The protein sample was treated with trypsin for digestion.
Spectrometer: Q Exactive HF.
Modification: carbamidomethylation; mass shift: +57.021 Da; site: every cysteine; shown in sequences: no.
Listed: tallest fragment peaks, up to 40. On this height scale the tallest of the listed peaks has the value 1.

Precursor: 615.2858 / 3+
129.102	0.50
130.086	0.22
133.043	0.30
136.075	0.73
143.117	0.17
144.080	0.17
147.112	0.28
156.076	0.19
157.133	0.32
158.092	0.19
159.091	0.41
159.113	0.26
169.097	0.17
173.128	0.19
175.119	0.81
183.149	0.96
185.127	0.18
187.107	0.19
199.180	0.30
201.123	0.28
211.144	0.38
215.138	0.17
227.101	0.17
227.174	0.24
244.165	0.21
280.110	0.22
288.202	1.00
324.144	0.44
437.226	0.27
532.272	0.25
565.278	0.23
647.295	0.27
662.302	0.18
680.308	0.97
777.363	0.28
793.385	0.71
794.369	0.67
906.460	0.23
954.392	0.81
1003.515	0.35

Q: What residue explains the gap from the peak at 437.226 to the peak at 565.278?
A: The peaks are 128.052 apart, matching glutamine (Q) with residue mass 128.059.

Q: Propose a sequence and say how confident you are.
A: WHIQDPICFDEDLR
Assignment confidence: 0.99

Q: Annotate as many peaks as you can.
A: 133.043 = immonium C(cam), 158.092 = y1-NH3, 159.091 = immonium W, 175.119 = y1, 183.149 = internal-PI-CO, 211.144 = internal-PI, 288.202 = y2, 324.144 = b2, 437.226 = b3, 532.272 = y4, 565.278 = b4, 647.295 = y5, 662.302 = b5-H2O, 680.308 = b5, 777.363 = b6, 794.369 = y6, 954.392 = y7

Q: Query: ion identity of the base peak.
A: The ion y2 gives the peak at m/z 288.202; it corresponds to the last 2 residues (LR), charge 1+.

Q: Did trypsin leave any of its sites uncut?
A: No missed cleavages.

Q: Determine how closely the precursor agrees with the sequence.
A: The expected m/z is 615.2859, making the error -0.2 ppm.